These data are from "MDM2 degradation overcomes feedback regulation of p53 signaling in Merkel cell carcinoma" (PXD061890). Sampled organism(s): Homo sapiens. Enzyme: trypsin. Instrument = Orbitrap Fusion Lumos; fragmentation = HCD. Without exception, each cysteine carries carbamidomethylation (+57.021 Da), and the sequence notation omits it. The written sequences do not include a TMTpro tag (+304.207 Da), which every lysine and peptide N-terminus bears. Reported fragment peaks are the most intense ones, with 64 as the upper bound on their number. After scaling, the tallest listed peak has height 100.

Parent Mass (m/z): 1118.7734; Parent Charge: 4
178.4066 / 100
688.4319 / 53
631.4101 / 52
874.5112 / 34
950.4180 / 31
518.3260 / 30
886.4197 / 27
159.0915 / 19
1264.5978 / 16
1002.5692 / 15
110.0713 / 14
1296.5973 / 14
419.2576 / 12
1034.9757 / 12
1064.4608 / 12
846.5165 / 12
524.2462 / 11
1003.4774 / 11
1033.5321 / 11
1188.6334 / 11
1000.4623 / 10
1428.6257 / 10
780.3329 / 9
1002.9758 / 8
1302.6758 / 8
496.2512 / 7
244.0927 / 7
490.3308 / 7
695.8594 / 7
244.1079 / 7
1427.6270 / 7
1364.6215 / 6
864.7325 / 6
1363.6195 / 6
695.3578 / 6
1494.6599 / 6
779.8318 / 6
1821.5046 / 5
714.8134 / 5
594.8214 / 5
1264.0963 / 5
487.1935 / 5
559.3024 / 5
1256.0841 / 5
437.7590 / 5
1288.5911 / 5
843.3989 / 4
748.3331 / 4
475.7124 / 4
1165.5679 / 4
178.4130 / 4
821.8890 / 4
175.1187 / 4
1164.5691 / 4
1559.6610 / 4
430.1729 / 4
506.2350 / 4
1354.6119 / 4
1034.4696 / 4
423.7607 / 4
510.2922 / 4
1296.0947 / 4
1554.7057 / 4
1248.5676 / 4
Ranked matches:
* NVLGWQDANSTEFDPTTSHPVVVDMPEHNPGQM[Oxidation]GGTMR [about even]
* NVLGWQDANSTEFDPTTSHPVVVDMPEHNPGQMGGTM[Oxidation]R [less likely]
Localization is not certain.
Measured neutral mass: 4471.064 Da
Assigned peaks under the best match:
| m/z | ion |
|---|---|
| 688.4319 | b_4 |
| 631.4101 | b_3 |
| 874.5112 | b_5 |
| 950.4180 | y_9 |
| 518.3260 | b_2 |
| 886.4197 | y_9-CH4SO |
| 159.0915 | imm(W) |
| 1002.5692 | b_6 |
| 110.0713 | imm(H) |
| 419.2576 | b_1 |
| 1064.4608 | y_10 |
| 846.5165 | a_5 |
| 524.2462 | int(PTTSH) |
| 1188.6334 | b_8 |
| 1000.4623 | y_10-CH4SO |
| 1428.6257 | y_13 iso1 |
| 780.3329 | y_14(2+) iso1 |
| 1302.6758 | b_9 |
| 244.0927 | int(QD) |
| 490.3308 | a_2 |
| 244.1079 | int(GW) |
| 1427.6270 | y_13 |
| 1364.6215 | y_13-CH4SO iso1 |
| 1363.6195 | y_13-CH4SO |
| 1494.6599 | y_14-CH4SO |
| 779.8318 | y_14(2+) |
| 1264.0963 | y_24-CH4SO(2+) |
| 487.1935 | int(GWQD) |
| 475.7124 | y_9(2+) |
| 175.1187 | y_1 |
| 430.1729 | int(WQD) |
| 1034.4696 | y_19(2+) |
| 510.2922 | int(PVVVD) |
| 1296.0947 | y_24(2+) |